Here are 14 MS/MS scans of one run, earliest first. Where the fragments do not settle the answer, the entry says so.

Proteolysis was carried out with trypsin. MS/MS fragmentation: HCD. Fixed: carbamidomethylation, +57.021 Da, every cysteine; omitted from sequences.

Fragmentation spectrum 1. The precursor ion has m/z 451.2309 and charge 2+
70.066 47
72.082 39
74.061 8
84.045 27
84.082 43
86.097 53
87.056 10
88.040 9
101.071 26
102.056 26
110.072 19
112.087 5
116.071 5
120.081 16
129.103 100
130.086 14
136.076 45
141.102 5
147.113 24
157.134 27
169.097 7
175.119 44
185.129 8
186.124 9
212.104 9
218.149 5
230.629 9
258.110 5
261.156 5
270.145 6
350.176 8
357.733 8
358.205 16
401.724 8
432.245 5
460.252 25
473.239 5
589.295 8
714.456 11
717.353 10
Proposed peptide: none found

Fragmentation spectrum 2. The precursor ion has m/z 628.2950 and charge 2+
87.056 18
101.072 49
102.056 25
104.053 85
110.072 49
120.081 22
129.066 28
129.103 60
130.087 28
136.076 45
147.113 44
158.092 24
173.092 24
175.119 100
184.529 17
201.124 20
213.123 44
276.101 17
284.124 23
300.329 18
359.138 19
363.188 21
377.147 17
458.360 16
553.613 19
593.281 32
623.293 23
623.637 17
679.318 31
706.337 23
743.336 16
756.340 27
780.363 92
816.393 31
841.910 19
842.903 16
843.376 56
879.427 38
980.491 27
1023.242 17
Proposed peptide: SGMTVTSNATMR 0.90
Theoretical neutral mass: 1254.5697 Da; Bonds covered: 5 of 11; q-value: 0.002
Matched peaks:
imm N	87.056
imm M	104.053
y1-NH3	158.092
y1	175.119
b3	276.101
b4-H2O	359.138
b4	377.147
y6	679.318
y7	780.363
y8	879.427
y9	980.491

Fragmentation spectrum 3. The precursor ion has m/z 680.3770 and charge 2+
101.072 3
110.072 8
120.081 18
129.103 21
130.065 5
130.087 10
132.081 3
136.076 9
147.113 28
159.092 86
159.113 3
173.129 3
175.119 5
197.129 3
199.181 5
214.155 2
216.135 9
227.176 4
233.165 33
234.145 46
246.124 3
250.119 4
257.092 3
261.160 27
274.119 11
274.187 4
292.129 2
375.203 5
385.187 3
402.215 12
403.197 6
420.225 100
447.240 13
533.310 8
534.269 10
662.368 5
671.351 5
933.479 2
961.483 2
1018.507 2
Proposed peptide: unknown

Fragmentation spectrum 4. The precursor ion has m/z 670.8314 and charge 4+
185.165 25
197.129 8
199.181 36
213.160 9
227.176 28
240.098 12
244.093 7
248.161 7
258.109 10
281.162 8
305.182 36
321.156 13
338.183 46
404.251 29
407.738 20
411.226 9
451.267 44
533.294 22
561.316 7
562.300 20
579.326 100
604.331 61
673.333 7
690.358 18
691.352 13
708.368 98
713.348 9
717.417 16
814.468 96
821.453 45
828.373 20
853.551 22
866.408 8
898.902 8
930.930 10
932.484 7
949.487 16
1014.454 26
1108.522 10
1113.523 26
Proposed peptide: none found

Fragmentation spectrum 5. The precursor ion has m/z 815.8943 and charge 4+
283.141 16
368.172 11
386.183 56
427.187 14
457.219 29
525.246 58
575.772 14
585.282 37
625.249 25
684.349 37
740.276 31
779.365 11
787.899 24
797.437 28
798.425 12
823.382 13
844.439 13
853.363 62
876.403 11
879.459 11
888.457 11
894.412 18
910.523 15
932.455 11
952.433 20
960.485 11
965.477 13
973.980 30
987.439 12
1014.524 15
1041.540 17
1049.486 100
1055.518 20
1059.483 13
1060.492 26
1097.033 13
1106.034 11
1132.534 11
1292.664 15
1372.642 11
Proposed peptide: no reliable match

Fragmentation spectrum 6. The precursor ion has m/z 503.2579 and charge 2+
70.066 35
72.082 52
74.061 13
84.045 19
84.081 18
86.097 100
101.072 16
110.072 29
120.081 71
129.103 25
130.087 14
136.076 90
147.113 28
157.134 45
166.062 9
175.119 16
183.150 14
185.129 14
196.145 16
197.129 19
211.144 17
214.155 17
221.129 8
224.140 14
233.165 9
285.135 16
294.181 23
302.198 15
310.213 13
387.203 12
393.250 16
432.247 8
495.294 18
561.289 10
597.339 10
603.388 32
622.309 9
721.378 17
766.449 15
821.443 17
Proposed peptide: unknown

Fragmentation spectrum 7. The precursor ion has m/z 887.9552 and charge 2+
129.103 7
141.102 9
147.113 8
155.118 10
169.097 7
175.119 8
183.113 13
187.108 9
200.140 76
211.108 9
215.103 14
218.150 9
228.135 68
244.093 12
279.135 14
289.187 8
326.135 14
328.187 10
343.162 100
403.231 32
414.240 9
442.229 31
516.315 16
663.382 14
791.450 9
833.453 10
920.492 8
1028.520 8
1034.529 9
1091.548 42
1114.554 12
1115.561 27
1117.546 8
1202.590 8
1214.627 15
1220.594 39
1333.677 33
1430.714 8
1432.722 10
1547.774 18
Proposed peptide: NIDVMKEAEEAAVEVK 0.65
Matched peaks:
y1-H2O	129.103
y1	147.113
internal DV-CO	187.108
a2	200.140
b2-NH3	211.108
internal DV	215.103
b2	228.135
b3-NH3	326.135
internal IDV	328.187
b3	343.162
b4	442.229
y12	1333.677
y13	1432.722
y14	1547.774

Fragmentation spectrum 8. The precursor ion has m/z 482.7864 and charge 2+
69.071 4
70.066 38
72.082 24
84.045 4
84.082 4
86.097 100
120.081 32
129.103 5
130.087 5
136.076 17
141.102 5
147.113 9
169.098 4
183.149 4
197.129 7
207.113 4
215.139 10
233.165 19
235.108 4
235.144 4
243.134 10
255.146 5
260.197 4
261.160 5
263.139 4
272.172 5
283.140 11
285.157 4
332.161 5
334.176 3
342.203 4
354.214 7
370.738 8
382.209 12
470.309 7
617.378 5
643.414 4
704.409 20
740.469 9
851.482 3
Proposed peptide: LFSFVVPR 0.90
Theoretical neutral mass: 963.5542 Da; Bonds covered: 5 of 7; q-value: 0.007
Matched peaks:
imm P	70.066
imm V	72.082
imm L/I	86.097
imm F	120.081
internal VP	197.129
internal FS-CO	207.113
a2	233.165
internal FS	235.108
y2-NH3	255.146
b2	261.160
y2	272.172
internal SFV	334.176
y3-NH3	354.214
y4	470.309
y5	617.378
y6	704.409
y7	851.482

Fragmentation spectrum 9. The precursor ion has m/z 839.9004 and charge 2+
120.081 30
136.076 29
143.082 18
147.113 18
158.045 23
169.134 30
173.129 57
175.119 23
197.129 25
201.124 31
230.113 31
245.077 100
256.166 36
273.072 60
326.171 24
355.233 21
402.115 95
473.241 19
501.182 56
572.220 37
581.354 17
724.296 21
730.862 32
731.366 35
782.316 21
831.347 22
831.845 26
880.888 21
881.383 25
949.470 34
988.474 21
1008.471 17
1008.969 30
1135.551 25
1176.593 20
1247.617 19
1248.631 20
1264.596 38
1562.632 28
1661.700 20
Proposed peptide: unassigned

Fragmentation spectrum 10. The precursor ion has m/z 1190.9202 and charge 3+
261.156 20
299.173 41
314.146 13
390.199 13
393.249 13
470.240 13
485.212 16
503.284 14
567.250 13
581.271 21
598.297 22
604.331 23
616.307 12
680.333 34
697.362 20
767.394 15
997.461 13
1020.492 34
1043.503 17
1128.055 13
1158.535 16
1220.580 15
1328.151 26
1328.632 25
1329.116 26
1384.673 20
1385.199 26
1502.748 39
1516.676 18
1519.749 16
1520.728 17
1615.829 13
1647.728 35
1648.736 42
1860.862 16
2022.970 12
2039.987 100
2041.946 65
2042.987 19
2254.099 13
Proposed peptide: none found

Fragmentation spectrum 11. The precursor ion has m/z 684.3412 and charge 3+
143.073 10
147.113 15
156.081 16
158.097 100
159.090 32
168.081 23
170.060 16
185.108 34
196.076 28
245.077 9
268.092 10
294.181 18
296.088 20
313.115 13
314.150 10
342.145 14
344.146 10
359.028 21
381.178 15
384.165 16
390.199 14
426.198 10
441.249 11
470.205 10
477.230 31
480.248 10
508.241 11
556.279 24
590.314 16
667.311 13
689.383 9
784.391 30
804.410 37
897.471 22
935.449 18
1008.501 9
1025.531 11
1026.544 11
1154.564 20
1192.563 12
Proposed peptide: unknown
Seems to contain ions of: EGGWSAVQDWMDVLSGGEK (3+, m/z 684.31): y1 147.113, y4 390.199, y5 477.230, y6 590.314, y7 689.383, y8 804.410, y9 935.449

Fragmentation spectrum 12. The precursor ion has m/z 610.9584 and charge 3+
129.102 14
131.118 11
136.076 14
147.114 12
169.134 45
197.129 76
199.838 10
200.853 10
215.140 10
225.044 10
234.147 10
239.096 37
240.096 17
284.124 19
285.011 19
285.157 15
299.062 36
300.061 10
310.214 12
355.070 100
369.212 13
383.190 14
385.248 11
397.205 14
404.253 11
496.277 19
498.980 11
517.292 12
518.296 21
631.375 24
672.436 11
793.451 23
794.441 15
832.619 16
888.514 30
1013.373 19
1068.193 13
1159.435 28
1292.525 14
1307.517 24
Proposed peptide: none found

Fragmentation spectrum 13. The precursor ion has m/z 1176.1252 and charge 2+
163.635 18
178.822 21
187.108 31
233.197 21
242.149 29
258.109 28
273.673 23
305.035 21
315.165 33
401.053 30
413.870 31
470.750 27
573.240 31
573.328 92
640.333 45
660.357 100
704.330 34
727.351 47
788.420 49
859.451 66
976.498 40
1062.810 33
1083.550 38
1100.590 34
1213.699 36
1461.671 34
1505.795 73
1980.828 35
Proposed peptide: no peptide assigned

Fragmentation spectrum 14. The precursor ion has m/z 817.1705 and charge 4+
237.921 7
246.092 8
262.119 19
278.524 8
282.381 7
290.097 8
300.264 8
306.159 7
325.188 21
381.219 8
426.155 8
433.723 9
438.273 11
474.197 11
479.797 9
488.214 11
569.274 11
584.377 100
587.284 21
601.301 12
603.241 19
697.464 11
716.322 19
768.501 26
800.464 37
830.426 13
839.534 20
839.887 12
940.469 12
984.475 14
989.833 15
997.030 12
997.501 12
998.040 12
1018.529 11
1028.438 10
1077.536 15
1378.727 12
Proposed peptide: no reliable match